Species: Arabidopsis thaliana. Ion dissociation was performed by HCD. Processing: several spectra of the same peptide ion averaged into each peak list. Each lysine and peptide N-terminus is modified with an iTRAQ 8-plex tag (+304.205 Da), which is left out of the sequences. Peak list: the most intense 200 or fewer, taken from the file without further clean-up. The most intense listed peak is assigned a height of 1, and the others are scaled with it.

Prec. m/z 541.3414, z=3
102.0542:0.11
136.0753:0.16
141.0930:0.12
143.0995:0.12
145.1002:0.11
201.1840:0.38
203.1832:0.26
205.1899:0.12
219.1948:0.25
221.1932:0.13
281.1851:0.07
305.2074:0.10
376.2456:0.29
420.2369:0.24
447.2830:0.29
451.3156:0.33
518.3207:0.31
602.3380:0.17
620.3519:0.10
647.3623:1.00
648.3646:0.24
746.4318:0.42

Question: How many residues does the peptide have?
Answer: Residues: 10.

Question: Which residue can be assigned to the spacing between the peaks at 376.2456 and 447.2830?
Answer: A residue mass of 71.0371, that of alanine (A), matches the observed gap of 71.0374.

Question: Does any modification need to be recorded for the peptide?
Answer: No reportable modification.

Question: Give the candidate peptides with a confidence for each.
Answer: AAAEVLALQK (confident, 99%)

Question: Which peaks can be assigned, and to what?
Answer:
102.0542 immonium E
305.2074 cleaved tag
376.2456 b1
447.2830 b2
451.3156 y1
518.3207 b3
647.3623 b4
648.3646 b4 M+1
746.4318 b5

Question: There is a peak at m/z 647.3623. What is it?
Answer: m/z 647.3623 is assigned as b4, that is, the first 4 residues (AAAE), charge 1+.

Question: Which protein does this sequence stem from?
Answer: Glucose-6-phosphate isomerase 1, chloroplastic (PGI1, Q8H103), residues 528 to 537.

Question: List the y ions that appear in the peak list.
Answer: y1.

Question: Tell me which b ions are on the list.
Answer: b1, b2, b3, b4 and b5.